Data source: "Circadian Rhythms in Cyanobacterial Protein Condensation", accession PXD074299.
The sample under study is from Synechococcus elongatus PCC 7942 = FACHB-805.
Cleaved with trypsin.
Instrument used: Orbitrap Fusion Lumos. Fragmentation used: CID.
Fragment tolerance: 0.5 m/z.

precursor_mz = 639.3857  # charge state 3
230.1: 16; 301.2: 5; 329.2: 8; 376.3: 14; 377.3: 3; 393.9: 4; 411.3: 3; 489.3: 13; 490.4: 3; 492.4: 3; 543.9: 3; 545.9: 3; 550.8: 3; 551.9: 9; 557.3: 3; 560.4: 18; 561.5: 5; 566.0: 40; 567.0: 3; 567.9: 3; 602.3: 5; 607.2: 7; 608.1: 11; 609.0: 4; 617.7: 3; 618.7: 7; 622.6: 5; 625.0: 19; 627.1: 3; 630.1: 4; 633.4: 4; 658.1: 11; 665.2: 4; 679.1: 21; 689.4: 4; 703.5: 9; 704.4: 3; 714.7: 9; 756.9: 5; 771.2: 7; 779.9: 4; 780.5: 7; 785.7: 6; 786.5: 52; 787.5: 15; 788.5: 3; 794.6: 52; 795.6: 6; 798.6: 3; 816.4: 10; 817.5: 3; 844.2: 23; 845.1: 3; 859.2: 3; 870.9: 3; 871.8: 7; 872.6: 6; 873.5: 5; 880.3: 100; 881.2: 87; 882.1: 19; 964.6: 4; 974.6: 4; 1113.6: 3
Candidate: (+229.16)-VC(+57.02)ITLGTRPEAIK(+229.16) (very high)
PTMs: a TMT 6/10/11-plex tag on the N-terminus, carbamidomethylation on C2 and a TMT 6/10/11-plex tag on K13
Chemical formula: C79[13C]8H152N20[15N]2O23S
Theoretical neutral mass: 1915.1330 Da
Precursor error: +1.2 ppm
Matched intensity: 43%
Bonds covered: 9 of 12
Organism: Synechococcus elongatus
Observed mass: 1915.135 Da
Residues the ladder does not order: C2-I3, G6-T7, A11-I12
Peak assignments:
230.1: 16 (?); 301.2: 5 (a1); 329.2: 8 (b1); 376.3: 14 (y1); 377.3: 3 (y1 iso1); 393.9: 4 (?); 411.3: 3 (?); 489.3: 13 (b2 or y2); 490.4: 3 (?); 492.4: 3 (?); 543.9: 3 (?); 545.9: 3 (?); 550.8: 3 (y8(2+)); 551.9: 9 (?); 557.3: 3 (?); 560.4: 18 (y3); 561.5: 5 (y3 iso1); 566.0: 40 (b8(2+)); 567.0: 3 (?); 567.9: 3 (?); 602.3: 5 (b3); 607.2: 7 (?); 608.1: 11 (?); 609.0: 4 (?); 617.7: 3 (?); 618.7: 7 (?); 622.6: 5 (?); 625.0: 19 (?); 627.1: 3 (?); 630.1: 4 (?); 633.4: 4 (?); 658.1: 11 (y10(2+)); 665.2: 4 (?); 679.1: 21 (b10(2+)); 689.4: 4 (y4); 703.5: 9 (b4); 704.4: 3 (b4 iso1); 714.7: 9 (y11(2+) or b11(2+)); 756.9: 5 (?); 771.2: 7 (?); 779.9: 4 (?); 780.5: 7 (?); 785.7: 6 (?); 786.5: 52 (y5); 787.5: 15 (y5 iso1); 788.5: 3 (?); 794.6: 52 (y12(2+)); 795.6: 6 (?); 798.6: 3 (b5-18); 816.4: 10 (b5); 817.5: 3 (b5 iso1); 844.2: 23 (?); 845.1: 3 (?); 859.2: 3 (?); 870.9: 3 (?); 871.8: 7 (?); 872.6: 6 (?); 873.5: 5 (?); 880.3: 100 (?); 881.2: 87 (?); 882.1: 19 (?); 964.6: 4 (?); 974.6: 4 (b7); 1113.6: 3 (b8-17)